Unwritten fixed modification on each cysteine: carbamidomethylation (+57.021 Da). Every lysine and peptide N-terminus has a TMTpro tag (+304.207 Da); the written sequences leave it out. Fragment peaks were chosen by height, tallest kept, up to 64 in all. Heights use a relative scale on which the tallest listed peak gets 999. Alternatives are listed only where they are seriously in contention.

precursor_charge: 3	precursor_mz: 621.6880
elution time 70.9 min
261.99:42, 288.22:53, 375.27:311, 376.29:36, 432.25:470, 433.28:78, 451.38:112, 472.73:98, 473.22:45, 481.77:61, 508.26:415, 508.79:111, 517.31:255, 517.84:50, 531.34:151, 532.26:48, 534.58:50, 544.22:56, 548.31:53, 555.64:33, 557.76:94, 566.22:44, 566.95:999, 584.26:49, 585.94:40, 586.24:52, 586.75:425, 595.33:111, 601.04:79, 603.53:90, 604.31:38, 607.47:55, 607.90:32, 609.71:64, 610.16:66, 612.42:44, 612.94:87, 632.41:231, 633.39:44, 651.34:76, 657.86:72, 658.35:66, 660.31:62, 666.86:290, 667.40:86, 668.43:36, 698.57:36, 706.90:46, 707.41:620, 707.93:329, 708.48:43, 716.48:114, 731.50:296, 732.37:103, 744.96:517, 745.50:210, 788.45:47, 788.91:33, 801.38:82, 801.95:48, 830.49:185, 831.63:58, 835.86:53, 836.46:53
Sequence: EIAGGETAVVTVGSIR - near certain, 99%
Modified residues: only the fixed ones; Formula: C74[13C]7H140N20[15N]2O27; Precursor mass error: -0.6 ppm; Explained intensity: 62%; Cleavages seen: 9 of 15; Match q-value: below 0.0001; Protein match: N-acetyl-L,L-diaminopimelate deacetylase (KY5_6080, A0A291QHR9); Protein positions: 231-246; Measured neutral mass: 1862.042 Da; Stretches of unproven order: E1-G4, G5-T7, I15-R16
Interpreted peaks:
- 288.22: y2
- 375.27: y3
- 376.29: y3 M+1
- 432.25: y4
- 433.28: y4 M+1
- 451.38: y9++
- 508.26: b8-H2O++
- 517.31: b8++
- 531.34: y5
- 532.26: y5 M+1
- 566.95: b9++
- 595.33: y12++
- 632.41: y6
- 633.39: y6 M+1
- 666.86: b11++
- 707.41: b12-H2O++
- 716.48: b12++
- 731.50: y7
- 744.96: b13++
- 788.45: b14++
- 830.49: y8
- 831.63: y8 M+1

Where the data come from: The specimen is from Streptomyces formicae. The sample: material: whole-cell biomass; medium: SFM agar; time: 5 days growth. Proteolysis was carried out with trypsin. For these measurements the instrument was Orbitrap Eclipse and fragmentation was done by CID. Fragment tolerance: 0.5 m/z.